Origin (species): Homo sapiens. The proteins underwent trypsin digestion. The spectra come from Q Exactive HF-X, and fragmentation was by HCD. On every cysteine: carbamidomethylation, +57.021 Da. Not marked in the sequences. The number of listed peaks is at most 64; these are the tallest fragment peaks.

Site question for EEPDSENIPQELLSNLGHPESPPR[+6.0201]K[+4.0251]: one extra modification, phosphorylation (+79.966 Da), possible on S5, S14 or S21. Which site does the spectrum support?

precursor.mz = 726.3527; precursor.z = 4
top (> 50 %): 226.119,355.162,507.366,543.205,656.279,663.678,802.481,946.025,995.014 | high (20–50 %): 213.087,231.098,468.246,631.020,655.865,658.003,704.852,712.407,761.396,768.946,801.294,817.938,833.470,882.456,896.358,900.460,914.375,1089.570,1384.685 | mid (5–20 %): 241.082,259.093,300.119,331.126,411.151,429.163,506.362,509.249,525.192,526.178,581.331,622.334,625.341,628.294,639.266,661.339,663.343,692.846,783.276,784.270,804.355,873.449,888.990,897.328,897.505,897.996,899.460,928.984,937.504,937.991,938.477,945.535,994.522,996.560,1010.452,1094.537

The site is S21, and the peptide is written EEPDSENIPQELLSNLGHPES[+79.9663]PPR[+6.0201]K[+4.0251]. Putting the modification on S21 matches y11 2+ at 661.339, y7 at 900.460 and y9 at 1094.537; putting it on S14 does not. What is seen for y17 3+ at 663.678, b7 at 801.294 and y17 2+ at 995.014 fits S21 and does not fit S5.

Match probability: 0.99
Fragment ions:
213.087 internal PD
226.119 internal PQ
231.098 a2
241.082 b2-H2O
259.093 b2
300.119 internal PDS
331.126 internal SEN
355.162 internal PQE
429.163 internal EPDS
468.246 internal IPQE
507.366 y4
543.205 internal PDSEN
581.331 internal PQELL
655.865 y12-H3PO4 2+
661.339 y11 2+
663.678 y17 3+
704.852 y12 2+
712.407 y13-H3PO4 2+
761.396 y13 2+
768.946 y14-H3PO4 2+
783.276 b7-H2O
784.270 b7-NH3
801.294 b7
802.481 y7-H3PO4
817.938 y14 2+
833.470 y15-H3PO4 2+
873.449 y15-H2O 2+
882.456 y15 2+
896.358 b8-H2O
897.505 y16-H3PO4 2+
900.460 y7
914.375 b8
946.025 y17-H3PO4 2+
995.014 y17 2+
996.560 y9-H3PO4
1094.537 y9